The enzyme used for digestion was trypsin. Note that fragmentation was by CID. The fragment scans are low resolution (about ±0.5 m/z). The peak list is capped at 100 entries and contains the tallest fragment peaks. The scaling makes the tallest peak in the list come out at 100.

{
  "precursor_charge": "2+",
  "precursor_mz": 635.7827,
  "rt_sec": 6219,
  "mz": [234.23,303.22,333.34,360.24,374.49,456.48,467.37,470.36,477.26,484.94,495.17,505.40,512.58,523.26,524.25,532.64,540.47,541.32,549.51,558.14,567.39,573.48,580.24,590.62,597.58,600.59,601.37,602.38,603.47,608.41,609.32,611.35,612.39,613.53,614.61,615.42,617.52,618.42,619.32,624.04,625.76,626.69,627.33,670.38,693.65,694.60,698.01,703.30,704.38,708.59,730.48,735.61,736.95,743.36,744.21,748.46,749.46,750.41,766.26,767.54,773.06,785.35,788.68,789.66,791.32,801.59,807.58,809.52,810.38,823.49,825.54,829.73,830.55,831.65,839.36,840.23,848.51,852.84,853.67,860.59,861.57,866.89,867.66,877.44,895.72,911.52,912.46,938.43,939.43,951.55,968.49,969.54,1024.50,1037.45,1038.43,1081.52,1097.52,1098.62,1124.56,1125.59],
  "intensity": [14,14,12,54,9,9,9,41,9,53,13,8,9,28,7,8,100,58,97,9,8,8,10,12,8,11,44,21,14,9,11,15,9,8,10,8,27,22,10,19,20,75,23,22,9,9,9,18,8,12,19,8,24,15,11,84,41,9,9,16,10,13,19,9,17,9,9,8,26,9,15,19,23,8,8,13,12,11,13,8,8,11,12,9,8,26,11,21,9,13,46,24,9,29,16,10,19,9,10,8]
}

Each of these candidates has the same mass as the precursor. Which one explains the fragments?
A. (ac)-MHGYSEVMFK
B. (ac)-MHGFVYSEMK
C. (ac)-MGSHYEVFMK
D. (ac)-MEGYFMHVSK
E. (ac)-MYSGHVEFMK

Selected: D, (ac)-MEGYFMHVSK. Matched b and y ion counts: 6 for A, 4 for B, 7 for C, 20 for D and 5 for E.

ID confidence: secure, 99%
Fragment ions:
m/z 234.23: y2
m/z 303.22: b2
m/z 333.34: y3
m/z 360.24: b3
m/z 456.48: y7²⁺
m/z 470.36: y4
m/z 484.94: y8²⁺
m/z 523.26: b4
m/z 524.25: b4 13C
m/z 540.47: y9-H2O²⁺
m/z 549.51: y9²⁺
m/z 601.37: y5
m/z 602.38: y5 13C
m/z 626.69: prec-H2O²⁺
m/z 670.38: b5
m/z 730.48: y6-H2O
m/z 748.46: y6
m/z 749.46: y6 13C
m/z 911.52: y7
m/z 912.46: y7 13C
m/z 938.43: b7
m/z 939.43: b7 13C
m/z 951.55: y8-NH3
m/z 968.49: y8
m/z 969.54: y8 13C
m/z 1037.45: b8
m/z 1038.43: b8 13C
m/z 1097.52: y9
m/z 1098.62: y9 13C
m/z 1124.56: b9
m/z 1125.59: b9 13C